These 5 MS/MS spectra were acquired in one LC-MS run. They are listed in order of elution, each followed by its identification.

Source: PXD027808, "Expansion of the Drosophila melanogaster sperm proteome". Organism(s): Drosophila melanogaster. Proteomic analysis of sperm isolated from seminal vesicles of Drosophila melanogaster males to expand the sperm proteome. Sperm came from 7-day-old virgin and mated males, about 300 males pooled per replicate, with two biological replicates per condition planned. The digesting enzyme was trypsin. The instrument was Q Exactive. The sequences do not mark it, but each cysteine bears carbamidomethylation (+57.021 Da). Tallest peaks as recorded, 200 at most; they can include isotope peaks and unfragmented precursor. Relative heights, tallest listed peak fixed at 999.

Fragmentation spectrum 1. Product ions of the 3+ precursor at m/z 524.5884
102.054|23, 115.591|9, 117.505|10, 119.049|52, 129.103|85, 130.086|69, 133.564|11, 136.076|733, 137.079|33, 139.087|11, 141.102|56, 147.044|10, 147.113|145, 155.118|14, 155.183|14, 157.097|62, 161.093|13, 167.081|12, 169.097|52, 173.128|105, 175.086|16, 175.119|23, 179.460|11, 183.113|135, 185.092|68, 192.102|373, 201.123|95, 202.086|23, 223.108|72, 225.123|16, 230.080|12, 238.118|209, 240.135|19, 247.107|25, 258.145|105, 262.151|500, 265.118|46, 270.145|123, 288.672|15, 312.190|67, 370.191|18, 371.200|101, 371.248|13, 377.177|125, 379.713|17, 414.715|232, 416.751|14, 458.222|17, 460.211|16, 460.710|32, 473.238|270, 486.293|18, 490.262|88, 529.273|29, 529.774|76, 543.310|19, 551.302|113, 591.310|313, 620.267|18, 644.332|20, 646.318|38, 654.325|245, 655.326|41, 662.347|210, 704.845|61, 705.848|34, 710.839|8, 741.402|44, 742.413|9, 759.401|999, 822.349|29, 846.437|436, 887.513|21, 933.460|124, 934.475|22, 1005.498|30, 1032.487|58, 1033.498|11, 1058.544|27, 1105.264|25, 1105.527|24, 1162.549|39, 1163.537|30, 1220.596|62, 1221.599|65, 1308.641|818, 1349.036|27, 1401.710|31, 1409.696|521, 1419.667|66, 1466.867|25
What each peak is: y1 147.113, y4 486.293, y5 543.310, y7 741.402, y9(2+) 529.273, y10 1220.596, y11(2+) 654.325, y12(2+) 704.845, b2 265.118, y1-H2O 129.103, y1-NH3 130.086, y2-H2O 258.145, b2-H2O 247.107, Imm-E 102.054, Imm-Y 136.076, Imm-Y iso1 137.079, y10 iso1 1221.599
Best candidate: YTSYCRPTGPIEK
Assignment confidence: 99%
Error: -1.0 ppm
Explained intensity: 20%
Protein match: GH14048p (anon-WO0140519.212, Q9VE97)
Neutral mass: 1570.743 Da
Order taken from the database: C5-R6, P7-T8, P10-E12

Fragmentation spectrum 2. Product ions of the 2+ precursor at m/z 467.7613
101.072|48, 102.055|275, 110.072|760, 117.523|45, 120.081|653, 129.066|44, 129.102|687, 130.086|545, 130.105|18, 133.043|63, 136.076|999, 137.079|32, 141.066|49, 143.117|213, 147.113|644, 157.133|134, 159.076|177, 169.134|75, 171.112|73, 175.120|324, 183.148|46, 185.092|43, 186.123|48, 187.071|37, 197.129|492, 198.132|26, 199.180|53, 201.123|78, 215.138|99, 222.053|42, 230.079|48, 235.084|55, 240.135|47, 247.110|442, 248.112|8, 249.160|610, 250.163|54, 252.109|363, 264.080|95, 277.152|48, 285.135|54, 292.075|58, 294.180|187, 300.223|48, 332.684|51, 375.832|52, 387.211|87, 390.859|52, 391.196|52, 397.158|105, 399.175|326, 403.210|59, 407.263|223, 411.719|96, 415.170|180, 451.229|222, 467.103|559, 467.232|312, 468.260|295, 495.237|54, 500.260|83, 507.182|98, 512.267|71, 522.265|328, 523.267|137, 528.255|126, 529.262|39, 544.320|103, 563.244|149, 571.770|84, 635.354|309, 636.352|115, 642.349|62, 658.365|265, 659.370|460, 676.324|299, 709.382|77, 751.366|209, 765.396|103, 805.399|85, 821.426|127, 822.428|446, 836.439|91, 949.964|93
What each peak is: y1 147.113, y3 407.263, y4 544.320, y5 658.365, y6 821.426, b2 277.152, b3 391.196, b4 528.255, y1-H2O 129.102, y1-NH3 130.086, a2 249.160, a4 500.260, int NHF 399.175, int YNH 415.170, Imm-H 110.072, Imm-F 120.081, Imm-Y 136.076, y1-H2O iso1 130.105, Imm-Y iso1 137.079, a2 iso1 250.163, b4 iso1 529.262
Best candidate: LYNHFLK
Assignment confidence: 95%
Error: +0.9 ppm
Explained intensity: 42%
Protein match: AT05261p (CG31652, Q58CJ1)
Neutral mass: 933.508 Da
Order taken from the database: F5-L6

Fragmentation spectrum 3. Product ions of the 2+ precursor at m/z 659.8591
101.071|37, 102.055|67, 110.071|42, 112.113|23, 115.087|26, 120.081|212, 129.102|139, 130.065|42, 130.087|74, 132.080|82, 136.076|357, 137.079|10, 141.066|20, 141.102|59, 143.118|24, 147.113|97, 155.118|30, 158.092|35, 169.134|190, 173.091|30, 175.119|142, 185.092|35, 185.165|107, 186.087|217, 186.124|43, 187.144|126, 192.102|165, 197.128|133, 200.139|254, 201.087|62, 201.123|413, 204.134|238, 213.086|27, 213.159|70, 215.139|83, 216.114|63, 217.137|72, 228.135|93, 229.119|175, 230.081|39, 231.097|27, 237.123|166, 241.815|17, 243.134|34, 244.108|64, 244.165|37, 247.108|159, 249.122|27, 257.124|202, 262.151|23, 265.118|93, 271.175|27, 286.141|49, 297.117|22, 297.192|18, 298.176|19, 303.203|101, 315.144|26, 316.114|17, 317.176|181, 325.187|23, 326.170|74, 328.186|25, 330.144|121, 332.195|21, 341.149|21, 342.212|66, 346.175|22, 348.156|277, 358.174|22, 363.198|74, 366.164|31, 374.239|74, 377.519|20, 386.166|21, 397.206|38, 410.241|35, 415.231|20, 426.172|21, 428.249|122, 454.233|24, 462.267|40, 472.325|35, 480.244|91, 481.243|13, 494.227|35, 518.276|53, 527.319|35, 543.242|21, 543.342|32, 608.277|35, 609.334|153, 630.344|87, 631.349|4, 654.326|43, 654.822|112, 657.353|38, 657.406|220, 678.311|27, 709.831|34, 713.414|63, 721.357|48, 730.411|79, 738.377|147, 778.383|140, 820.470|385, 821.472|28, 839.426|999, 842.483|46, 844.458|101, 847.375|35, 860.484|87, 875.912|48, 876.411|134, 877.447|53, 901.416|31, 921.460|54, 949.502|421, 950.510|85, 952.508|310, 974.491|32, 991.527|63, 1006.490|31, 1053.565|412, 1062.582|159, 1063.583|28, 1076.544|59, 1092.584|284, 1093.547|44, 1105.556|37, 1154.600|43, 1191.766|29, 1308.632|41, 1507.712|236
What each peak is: y1 175.119, y4 472.325, y6 657.406, y7 820.470, y8 949.502, y9 1062.582, b3 186.087, b4 257.124, y2-NH3 271.175, b10-NH3 901.416, a2 101.071, a3 158.092, Imm-E 102.055, Imm-Y 136.076, Imm-Y iso1 137.079, y7 iso1 821.472, y8 iso1 950.510, y9 iso1 1063.583
Best candidate: AGGAIEYGQALLR
Assignment confidence: 99%
Error: -0.3 ppm
Explained intensity: 20%
Protein match: WW domain binding protein 2, isoform E (Wbp2, Q9VU19)
Neutral mass: 1317.704 Da
Order taken from the database: A1-G3, G8-Q9, A10-L12
Probable co-eluting peptide: YTTITEFVTSR (2+), giving y2 262.151, b2 265.118, y3 363.198, b3 366.164, y4 462.267, y5 609.334, y6 738.377, y7 839.426, y8 952.508, y10 1154.600

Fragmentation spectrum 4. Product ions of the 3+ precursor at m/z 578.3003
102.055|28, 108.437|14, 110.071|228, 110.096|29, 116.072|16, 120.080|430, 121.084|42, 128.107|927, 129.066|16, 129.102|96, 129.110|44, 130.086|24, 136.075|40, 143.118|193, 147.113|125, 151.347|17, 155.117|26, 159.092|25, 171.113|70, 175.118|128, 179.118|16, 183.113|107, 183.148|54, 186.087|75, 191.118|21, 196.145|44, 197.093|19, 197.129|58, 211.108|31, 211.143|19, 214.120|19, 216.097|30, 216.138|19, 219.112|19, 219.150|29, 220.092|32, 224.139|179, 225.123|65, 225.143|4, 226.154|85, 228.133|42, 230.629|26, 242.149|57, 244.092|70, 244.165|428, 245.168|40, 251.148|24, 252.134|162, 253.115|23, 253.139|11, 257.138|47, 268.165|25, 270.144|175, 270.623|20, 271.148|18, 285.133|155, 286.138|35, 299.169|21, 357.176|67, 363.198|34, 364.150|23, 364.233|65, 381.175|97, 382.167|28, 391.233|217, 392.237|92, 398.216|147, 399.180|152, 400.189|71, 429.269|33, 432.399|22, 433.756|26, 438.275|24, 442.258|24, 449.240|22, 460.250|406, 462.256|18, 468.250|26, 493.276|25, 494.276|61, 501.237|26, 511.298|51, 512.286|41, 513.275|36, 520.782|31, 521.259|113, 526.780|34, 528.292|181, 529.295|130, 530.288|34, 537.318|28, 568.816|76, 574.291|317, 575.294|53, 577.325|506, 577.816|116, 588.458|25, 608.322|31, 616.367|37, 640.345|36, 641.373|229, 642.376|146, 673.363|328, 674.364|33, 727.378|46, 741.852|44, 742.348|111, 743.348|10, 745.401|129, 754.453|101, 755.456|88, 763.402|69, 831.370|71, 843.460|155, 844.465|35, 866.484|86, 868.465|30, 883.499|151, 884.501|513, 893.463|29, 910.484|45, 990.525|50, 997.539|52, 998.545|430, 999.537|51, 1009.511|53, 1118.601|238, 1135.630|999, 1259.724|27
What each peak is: y1 175.118, y3 363.198, y4 460.250, y4(2+) 230.629, y5 574.291, y6 673.363, y8 843.460, y9 990.525, b2 171.113, y11-NH3(2+) 608.322, a2 143.118, a3 244.165, int PST 286.138, Imm-E 102.055, Imm-F 120.080, Imm-F iso1 121.084, a3 iso1 245.168, y5 iso1 575.294, y6 iso1 674.364, y8 iso1 844.465
Best candidate: AVTNDELFGIVNPSTR
Assignment confidence: 99%
Error: -0.1 ppm
Explained intensity: 22%
Protein match: Male fertility factor kl5 (kl-5, Q5LJN5)
Neutral mass: 1731.879 Da
Order taken from the database: A1-V2, T3-L7, G9-I10, S14-T15

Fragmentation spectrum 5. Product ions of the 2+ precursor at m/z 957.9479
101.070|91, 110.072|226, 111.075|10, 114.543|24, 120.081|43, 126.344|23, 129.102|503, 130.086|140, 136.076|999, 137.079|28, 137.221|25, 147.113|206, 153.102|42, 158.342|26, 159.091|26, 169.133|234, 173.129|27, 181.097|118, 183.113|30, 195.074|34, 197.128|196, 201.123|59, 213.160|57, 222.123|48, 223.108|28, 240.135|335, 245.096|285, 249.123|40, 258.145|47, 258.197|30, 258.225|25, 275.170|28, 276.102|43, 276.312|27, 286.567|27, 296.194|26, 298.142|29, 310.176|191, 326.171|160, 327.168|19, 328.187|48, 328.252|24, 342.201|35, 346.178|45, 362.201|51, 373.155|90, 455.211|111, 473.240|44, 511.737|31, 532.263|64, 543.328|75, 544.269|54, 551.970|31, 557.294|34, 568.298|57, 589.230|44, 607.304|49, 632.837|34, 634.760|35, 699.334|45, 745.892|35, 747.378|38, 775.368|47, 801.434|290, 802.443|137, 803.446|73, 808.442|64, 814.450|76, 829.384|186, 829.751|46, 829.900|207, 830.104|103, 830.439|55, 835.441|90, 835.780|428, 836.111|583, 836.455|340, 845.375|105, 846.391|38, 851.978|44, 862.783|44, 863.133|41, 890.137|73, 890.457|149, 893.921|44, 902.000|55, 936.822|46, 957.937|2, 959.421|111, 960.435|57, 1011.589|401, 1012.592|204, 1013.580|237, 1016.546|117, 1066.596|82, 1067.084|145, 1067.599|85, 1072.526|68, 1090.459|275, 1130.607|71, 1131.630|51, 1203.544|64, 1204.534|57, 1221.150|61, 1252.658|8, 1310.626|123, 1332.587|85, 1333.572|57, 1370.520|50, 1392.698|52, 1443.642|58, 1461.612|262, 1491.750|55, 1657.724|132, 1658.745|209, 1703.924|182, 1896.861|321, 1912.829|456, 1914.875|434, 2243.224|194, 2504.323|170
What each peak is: y1 147.113, y2 310.176, y3 473.240, y4 544.269, y6 845.375, y8 1090.459, y9 1203.544, y10 1332.587, y11 1461.612, y13 1657.724, y13(2+) 829.384, b2 258.145, y1-H2O 129.102, y1-NH3 130.086, y11-H2O 1443.642, b2-H2O 240.135, parent 1914.875, int PVE 326.171, int PVEE 455.211, int PVEEL 568.298, int PVEELM 699.334, Imm-Y 136.076, Imm-W 159.091, Imm-Y iso1 137.079
Best candidate: EKPVEELMNWDAYYK
Assignment confidence: 99%
Error: -3.0 ppm
Explained intensity: 33%
Neutral mass: 1913.881 Da
Order taken from the database: E1-K2, P3-V4, M8-N9, W10-D11